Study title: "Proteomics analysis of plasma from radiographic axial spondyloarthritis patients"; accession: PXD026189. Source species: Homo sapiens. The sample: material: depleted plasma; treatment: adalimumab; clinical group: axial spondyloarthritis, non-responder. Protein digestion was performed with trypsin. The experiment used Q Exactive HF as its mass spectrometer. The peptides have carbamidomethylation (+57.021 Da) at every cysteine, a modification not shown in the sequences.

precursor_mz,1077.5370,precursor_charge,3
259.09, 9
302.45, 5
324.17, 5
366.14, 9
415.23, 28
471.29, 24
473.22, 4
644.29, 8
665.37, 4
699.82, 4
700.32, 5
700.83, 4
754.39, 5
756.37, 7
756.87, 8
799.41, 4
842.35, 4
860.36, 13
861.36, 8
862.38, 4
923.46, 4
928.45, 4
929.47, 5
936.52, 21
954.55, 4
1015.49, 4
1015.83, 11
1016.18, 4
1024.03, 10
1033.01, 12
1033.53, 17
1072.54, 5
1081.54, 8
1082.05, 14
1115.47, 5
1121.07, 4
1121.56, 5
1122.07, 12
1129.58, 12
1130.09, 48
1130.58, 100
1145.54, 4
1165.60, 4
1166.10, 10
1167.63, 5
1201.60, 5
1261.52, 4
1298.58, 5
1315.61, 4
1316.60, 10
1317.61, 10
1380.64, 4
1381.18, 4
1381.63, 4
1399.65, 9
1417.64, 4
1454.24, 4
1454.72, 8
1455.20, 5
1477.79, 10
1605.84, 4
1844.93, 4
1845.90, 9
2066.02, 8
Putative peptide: VSHSEDDCLAFKVHQYFNVELIQPGAVK
Assignment confidence: 0.90
Modified residues: only the fixed ones | Molecular formula: C145H220N38O44S | Bond coverage: 8 of 27 | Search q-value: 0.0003 | Source protein: Complement C3 (C3, P01024) | Protein positions: 1451-1478 | Taxon: Homo sapiens | Precursor neutral mass: 3229.589 Da
What each peak is: y5 = 471.29 | y26(3+) M+1 = 1015.83 | y13 = 1477.79 | b22(2+) = 1316.60 | b3 = 324.17 | y14 = 1605.84 | y26(3+) = 1015.49 | y9 = 954.55 | b11 = 1261.52 | y25(2+) = 1454.24 | b23(2+) = 1380.64